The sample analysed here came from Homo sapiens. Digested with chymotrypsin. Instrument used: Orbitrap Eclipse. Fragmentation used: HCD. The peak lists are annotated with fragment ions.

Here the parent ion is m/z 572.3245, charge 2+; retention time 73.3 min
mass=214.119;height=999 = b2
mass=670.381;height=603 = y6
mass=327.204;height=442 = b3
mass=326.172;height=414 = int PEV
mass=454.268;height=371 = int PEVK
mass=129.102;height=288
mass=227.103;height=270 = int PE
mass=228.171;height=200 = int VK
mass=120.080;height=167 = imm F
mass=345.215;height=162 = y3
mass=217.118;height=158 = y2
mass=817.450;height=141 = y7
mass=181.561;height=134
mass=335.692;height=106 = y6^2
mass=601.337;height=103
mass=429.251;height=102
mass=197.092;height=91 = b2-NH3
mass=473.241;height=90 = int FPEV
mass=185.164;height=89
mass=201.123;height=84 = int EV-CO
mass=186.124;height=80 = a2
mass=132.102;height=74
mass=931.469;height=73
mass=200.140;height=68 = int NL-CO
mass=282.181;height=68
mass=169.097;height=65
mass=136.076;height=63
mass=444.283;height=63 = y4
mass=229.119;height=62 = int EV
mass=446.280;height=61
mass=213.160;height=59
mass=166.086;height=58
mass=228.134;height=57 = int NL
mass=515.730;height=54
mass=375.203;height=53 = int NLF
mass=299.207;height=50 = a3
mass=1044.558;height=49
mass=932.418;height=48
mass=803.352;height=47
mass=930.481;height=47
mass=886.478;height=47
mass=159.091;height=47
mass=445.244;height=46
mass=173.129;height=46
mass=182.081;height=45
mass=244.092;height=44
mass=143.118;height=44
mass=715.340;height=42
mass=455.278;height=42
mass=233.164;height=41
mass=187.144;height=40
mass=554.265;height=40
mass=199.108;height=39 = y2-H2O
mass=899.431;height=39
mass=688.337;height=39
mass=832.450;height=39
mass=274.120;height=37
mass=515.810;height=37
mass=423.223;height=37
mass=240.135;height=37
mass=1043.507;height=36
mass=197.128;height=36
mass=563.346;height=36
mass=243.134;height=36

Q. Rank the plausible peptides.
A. VNLFPEVKPT 99%

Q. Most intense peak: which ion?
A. The ion b2 gives the peak at m/z 214.119; it corresponds to the first 2 residues (VN), charge 1+.

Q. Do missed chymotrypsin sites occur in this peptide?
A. Missed cleavages: 1; C-terminal to L3.

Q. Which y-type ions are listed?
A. y2, y3, y4, y6 and y7.